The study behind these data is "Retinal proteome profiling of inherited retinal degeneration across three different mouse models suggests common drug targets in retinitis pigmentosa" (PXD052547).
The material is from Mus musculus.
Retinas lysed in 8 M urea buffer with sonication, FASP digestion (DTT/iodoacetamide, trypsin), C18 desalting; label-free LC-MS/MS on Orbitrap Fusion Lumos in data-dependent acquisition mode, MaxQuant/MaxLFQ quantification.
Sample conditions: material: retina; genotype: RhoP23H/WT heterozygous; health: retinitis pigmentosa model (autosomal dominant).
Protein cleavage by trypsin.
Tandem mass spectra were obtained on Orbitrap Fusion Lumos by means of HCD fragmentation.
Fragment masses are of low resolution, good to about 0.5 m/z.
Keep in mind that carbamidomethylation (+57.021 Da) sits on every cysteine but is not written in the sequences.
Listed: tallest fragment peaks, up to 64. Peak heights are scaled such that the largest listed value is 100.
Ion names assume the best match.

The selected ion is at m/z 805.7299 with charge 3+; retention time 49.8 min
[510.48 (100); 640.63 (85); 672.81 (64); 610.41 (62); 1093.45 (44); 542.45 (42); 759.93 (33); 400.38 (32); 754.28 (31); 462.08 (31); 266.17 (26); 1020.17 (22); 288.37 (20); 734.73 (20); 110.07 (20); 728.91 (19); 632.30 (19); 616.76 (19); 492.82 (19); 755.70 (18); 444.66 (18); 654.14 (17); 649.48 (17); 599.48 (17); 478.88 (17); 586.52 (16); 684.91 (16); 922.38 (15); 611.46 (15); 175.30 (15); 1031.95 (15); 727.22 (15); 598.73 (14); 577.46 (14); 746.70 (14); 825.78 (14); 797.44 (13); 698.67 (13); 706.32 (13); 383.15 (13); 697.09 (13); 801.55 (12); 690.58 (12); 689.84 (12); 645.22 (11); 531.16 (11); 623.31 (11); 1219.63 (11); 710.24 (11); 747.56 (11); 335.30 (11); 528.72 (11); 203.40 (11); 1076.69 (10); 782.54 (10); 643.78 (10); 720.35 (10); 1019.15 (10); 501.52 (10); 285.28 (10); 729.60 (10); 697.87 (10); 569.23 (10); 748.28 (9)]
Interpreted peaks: y10++ 510.48, b11-H2O++ 640.63, y12++ 610.41, b9++ 542.45, y2 288.37, imm(H) 110.07, y5 632.30, b8++ 492.82, b11++ 649.48, y1 175.30, y7-NH3 801.55, y12 1219.63, b2 203.40
Sequence: TTACYHHLVLTVGGSADTQDLR
Certainty: 99%
PTMs: only the fixed ones | Monoisotopic mass: 2414.1649 Da | Mass error: +1.2 ppm | Explained intensity: 34% | Bond coverage: 9 of 21 | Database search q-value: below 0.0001 | Protein: Regulator of G-protein signaling 9-binding protein (Rgs9bp, Q148R9) | Species: Mus musculus | Observed mass: 2414.168 Da